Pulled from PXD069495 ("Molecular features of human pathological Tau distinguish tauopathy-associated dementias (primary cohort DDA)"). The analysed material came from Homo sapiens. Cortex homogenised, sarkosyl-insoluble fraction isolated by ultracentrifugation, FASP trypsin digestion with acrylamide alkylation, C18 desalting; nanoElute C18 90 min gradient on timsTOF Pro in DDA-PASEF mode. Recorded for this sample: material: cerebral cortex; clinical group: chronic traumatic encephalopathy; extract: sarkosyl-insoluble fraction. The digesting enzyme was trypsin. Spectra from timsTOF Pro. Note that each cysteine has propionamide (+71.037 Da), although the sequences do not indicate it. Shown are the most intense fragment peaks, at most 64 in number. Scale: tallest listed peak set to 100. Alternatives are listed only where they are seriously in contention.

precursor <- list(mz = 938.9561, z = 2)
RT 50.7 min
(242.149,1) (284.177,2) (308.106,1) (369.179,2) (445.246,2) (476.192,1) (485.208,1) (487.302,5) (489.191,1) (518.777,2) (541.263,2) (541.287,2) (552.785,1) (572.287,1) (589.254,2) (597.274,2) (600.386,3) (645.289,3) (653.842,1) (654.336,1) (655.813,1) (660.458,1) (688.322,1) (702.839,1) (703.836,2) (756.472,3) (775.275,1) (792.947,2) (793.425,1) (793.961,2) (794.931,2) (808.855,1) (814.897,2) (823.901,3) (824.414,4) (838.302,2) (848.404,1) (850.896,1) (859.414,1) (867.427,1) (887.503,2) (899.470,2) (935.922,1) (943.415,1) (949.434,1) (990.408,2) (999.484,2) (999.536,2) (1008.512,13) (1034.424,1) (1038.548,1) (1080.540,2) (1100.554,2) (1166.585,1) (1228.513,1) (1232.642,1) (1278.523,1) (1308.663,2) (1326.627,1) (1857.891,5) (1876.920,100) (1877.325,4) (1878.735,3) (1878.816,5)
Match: VMLEGDSEEMGVIPSKR (90%)
Monoisotopic mass: 1875.9070 Da
Precursor error: -5.0 ppm
Intensity explained: 55%
Bonds covered: 7 of 16
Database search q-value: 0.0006
Neutral mass: 1875.898 Da
Order not fixed by the main ion series: V1-M2, L3-E4, G5-D6, S7-E9, G11-V12, P14-R17
Fragment assignments: 487.302 -> y4, 600.386 -> y5, 645.289 -> b6, 702.839 -> y13++, 756.472 -> y7, 814.897 -> y15-H2O++, 823.901 -> y15++, 887.503 -> y8, 990.408 -> b9, 999.536 -> y9-NH3, 1232.642 -> y11, 1876.920 -> prec